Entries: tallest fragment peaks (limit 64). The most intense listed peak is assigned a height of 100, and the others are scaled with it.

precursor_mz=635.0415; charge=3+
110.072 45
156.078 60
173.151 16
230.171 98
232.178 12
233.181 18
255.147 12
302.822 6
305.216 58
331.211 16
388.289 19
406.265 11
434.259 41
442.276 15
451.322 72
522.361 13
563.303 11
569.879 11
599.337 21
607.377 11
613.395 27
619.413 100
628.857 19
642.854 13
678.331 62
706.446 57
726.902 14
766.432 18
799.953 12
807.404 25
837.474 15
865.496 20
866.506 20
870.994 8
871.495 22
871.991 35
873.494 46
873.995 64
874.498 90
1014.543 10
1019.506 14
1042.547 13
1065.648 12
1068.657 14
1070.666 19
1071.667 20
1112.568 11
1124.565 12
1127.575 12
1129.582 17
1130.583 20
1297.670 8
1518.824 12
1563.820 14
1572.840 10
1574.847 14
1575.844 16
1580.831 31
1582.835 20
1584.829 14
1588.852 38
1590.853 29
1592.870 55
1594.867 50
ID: [TMTpro]-EEDSK[TMTpro]SPAK[TMTpro] (0.99)
Mods: a TMTpro tag on the N-terminus, a TMTpro tag on K5 and a TMTpro tag on K9; Formula: C64[13C]21H142N14[15N]6O27; Calculated monoisotopic mass: 1902.0880 Da; Bond coverage: 8 of 8; From protein: 182 kDa tankyrase-1-binding protein (Tnks1bp1, P58871); Species: Mus musculus; Observed mass: 1902.103 Da; Order not shown by the fragments: none
Peaks accounted for: 305.216 -> cleaved tag; 406.265 -> a1; 434.259 -> b1; 451.322 -> y1; 522.361 -> y2; 563.303 -> b2; 569.879 -> y5²⁺; 599.337 -> b5²⁺; 607.377 -> internal SK[TMTpro]S; 613.395 -> y6²⁺; 619.413 -> y3; 642.854 -> b6²⁺; 678.331 -> b3; 706.446 -> y4; 726.902 -> b8²⁺

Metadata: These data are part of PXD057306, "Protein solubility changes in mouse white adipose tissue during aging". In terms of species, the sample is from Mus musculus. The study examines how protein solubility (the insoluble proteome) changes in mouse white adipose tissue with aging. Soluble and insoluble tissue fractions were labeled with 18-plex TMT, pooled into one mix, and analyzed as a series of basic pH reverse phase fractions. Sample conditions: run type: fraction series; material: white adipose tissue; fraction: basic pH reverse phase fraction 19. Digest: trypsin. The mass spectrometer used was Q Exactive HF, with HCD as the fragmentation method.